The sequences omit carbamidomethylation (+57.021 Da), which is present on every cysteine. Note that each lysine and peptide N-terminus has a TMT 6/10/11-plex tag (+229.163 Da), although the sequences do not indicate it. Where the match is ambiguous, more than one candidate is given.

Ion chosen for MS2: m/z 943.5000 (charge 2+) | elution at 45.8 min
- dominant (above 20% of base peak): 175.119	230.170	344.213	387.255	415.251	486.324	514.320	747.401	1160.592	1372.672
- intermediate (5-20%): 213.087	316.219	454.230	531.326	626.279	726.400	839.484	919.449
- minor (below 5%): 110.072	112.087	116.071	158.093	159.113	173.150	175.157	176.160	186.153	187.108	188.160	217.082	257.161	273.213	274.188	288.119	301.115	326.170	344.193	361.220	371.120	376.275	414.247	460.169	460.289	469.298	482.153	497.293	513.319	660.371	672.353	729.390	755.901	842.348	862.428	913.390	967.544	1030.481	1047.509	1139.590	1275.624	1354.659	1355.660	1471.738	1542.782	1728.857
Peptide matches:
- NAVPDIQGDSEAVSVR | 0.99
Mods: only the fixed ones; Formula: C76[13C]4H133N22[15N]O29; Calculated mass: 1884.9744 Da; Mass error: +5.8 ppm; Protein match: cAMP-dependent protein kinase inhibitor gamma (Pkig, O70139); Protein positions: 21-36; Species: Mus musculus; Precursor neutral mass: 1884.985 Da; Residues whose order the peaks leave open: none
Peaks accounted for: 112.087 (imm. R-NH3), 158.093 (y1-NH3), 159.113 (internal-VS-CO), 175.119 (y1), 187.108 (internal-VS), 213.087 (internal-PD), 217.082 (internal-SE), 230.170 (whole tag), 257.161 (y2-NH3), 274.188 (y2), 288.119 (internal-SEA), 301.115 (internal-QGD), 316.219 (a1), 326.170 (internal-PDI), 344.193 (y3-NH3), 344.213 (b1), 361.220 (y3), 387.255 (a2), 415.251 (b2), 454.230 (internal-PDIQ), 460.289 (y4), 486.324 (a3), 497.293 (b3-NH3), 513.319 (y5-H2O), 514.320 (b3), 531.326 (y5), 626.279 (internal-PDIQGD), 660.371 (y6), 726.400 (b5), 729.390 (y7-H2O), 747.401 (y7), 839.484 (b6), 862.428 (y8), 919.449 (y9), 967.544 (b7), 1030.481 (y10-NH3), 1047.509 (y10), 1139.590 (b9), 1160.592 (y11), 1275.624 (y12), 1354.659 (y13-H2O), 1355.660 (b11), 1372.672 (y13), 1471.738 (y14), 1542.782 (y15)

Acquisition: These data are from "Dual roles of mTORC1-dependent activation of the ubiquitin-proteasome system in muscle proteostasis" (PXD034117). Taxonomy: Mus musculus. Experimental condition: material: skeletal muscle. Proteins were subjected to digestion with trypsin. Measurements were performed with Q Exactive HF as the instrument.